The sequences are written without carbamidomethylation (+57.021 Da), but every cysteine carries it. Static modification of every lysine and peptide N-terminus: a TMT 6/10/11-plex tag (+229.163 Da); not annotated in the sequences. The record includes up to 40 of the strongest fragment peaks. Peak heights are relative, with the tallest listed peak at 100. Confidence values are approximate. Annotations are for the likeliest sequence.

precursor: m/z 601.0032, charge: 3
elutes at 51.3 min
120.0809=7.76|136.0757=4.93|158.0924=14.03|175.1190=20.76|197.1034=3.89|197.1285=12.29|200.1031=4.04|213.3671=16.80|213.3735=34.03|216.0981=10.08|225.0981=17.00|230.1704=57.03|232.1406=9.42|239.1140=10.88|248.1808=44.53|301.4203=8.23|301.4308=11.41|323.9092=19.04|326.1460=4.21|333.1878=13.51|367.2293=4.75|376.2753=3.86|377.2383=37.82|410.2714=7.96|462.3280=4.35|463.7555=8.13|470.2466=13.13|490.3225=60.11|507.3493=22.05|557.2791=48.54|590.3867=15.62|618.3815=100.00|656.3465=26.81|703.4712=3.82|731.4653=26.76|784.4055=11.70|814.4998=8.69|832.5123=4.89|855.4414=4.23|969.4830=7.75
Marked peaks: 120.0809: immonium F | 158.0924: y1-17 | 175.1190: y1 | 197.1034: internal SH-28 | 200.1031: internal AQ | 216.0981: internal TN | 225.0981: internal SH | 230.1704: cleaved tag | 232.1406: y2 | 239.1140: internal HT | 326.1460: internal SHT | 333.1878: y3 | 377.2383: b1 | 462.3280: a2 | 470.2466: y4 | 490.3225: b2 | 557.2791: y5 | 590.3867: a3 | 618.3815: b3 | 656.3465: y6 | 703.4712: a4 | 731.4653: b4 | 784.4055: y7 | 814.4998: b5-18 | 832.5123: b5 | 855.4414: y8 | 969.4830: y9
Assignment: FLQITNAQVSHTGR 99%
Mods: only the fixed ones | Molecular formula: C76[13C]4H130N23[15N]O23 | Calculated monoisotopic mass: 1799.9845 Da | Mass error: +1.8 ppm | Cleavages seen: 13 of 13 | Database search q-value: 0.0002 | Source protein: Hemicentin-1 (Hmcn1, D3YXG0) | Organism: Mus musculus | Measured neutral mass: 1799.988 Da

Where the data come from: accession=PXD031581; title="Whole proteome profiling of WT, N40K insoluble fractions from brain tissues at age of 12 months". The sample material stems from Mus musculus. The sample: run type: fraction series; material: hippocampus; time: 12 months of age; extract: RIPA-insoluble fraction (8 M urea, 2% SDS); tmt mix: wild type and N40K transgenic; fraction: 30. Cleaved with trypsin. Instrument: Q Exactive HF, HCD.